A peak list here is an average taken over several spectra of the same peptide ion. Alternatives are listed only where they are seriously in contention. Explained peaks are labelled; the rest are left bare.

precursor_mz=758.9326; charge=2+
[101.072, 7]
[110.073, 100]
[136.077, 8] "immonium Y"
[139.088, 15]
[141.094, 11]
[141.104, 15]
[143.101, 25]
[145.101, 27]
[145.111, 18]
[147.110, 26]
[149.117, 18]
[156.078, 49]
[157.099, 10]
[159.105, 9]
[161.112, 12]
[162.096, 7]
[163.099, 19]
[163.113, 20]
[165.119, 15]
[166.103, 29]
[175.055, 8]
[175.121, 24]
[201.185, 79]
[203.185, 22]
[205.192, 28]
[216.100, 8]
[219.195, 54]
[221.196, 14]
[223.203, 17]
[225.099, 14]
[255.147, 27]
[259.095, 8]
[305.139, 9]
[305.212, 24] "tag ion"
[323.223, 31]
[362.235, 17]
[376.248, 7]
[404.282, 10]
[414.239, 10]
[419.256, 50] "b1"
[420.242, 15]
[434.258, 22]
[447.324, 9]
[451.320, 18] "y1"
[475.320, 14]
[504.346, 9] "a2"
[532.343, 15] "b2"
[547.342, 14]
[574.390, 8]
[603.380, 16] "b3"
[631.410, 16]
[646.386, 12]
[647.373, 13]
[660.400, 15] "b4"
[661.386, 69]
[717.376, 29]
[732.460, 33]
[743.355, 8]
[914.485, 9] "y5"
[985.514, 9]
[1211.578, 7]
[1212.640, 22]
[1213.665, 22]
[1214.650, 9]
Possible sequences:
#1 [+304.2054]-NLAGYNEK[+304.2054] (highly likely)
Modifications: an iTRAQ 8-plex tag on the N-terminus and an iTRAQ 8-plex tag on K8
Chemical formula: C53[13C]14H109N17[15N]2O20
Matched intensity: 12%
Source protein: DNA translocase FtsK (ftsK, P46889)
Protein positions: 1074-1081
Organism: Escherichia coli

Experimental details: Biological source: Escherichia coli. Fragmented by HCD.